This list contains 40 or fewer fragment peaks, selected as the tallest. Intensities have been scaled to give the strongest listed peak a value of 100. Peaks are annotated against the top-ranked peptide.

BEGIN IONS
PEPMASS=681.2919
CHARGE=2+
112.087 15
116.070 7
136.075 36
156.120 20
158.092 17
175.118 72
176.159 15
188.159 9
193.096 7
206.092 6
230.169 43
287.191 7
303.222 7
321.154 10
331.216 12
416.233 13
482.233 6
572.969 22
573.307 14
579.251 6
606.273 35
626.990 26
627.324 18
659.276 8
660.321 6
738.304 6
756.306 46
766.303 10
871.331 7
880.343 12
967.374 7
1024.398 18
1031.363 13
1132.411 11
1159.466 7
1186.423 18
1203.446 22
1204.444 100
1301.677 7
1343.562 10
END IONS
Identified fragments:
175.118: y1
756.306: y6
230.169: intact tag
136.075: immonium Y
606.273: b3
1024.398: b7
158.092: y1-17
112.087: immonium R-17
1031.363: y8
331.216: b1
880.343: b5
766.303: b4
321.154: y2-17
967.374: b6
303.222: a1
871.331: y7
482.233: y4
579.251: y5-17
738.304: a4
Candidate sequences: {"[TMT6plex]-TC[Carbamidomethyl]DC[Carbamidomethyl]NSGYR": "99%"}
PTMs: a TMT 6/10/11-plex tag on the N-terminus, carbamidomethylation on C2 and carbamidomethylation on C4 | Monoisotopic mass: 1360.5703 Da | Precursor error: -0.8 ppm | Matched intensity: 52% | Protein match: Uncharacterized protein (NEMVEDRAFT_v1g11770, A7SBY8) | Residues whose order the peaks leave open: none

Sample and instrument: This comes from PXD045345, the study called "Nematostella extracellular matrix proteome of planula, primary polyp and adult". Taxon: Nematostella vectensis. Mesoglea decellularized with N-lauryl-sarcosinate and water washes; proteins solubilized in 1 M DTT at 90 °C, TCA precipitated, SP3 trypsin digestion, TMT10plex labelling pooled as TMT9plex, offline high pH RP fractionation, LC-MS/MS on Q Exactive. The sample: material: decellularized mesoglea (extracellular matrix). Peptides were generated by digestion with trypsin. Instrument = Q Exactive.